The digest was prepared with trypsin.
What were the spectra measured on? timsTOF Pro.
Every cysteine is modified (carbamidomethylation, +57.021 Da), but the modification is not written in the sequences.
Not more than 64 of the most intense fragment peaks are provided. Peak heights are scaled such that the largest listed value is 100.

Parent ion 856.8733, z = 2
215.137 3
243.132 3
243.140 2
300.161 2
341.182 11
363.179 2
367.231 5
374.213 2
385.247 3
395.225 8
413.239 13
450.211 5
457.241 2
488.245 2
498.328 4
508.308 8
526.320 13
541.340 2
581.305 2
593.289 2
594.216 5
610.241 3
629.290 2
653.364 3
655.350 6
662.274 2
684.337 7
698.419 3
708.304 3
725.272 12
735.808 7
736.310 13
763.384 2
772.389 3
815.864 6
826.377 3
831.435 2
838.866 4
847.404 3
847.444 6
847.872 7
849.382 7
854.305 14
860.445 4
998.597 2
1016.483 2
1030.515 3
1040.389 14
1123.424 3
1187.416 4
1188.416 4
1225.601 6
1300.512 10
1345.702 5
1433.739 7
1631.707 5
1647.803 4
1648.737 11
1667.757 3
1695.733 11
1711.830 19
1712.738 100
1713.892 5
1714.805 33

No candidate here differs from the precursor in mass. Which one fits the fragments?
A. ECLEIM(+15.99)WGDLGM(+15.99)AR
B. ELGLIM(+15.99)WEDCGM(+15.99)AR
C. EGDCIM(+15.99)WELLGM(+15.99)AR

B
Matching b and y ions: 1 for A, 13 for B and 1 for C.

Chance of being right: 0.99
Annotation:
  450.211 y4
  610.241 y5
  725.272 y6
  854.305 y7
  1040.389 y8
  1187.416 y9
  594.216 y9^2
  1300.512 y10
  735.808 y12^2
  243.132 b2
  300.161 b3
  413.239 b4
  526.320 b5
  1123.424 y9-CH4SO
  395.225 b4-H2O
  508.308 b5-H2O
  655.350 b6-H2O
  215.137 a2
  498.328 a5
  847.872 parent-H2O^2
  1712.738 parent
  1188.416 y9+i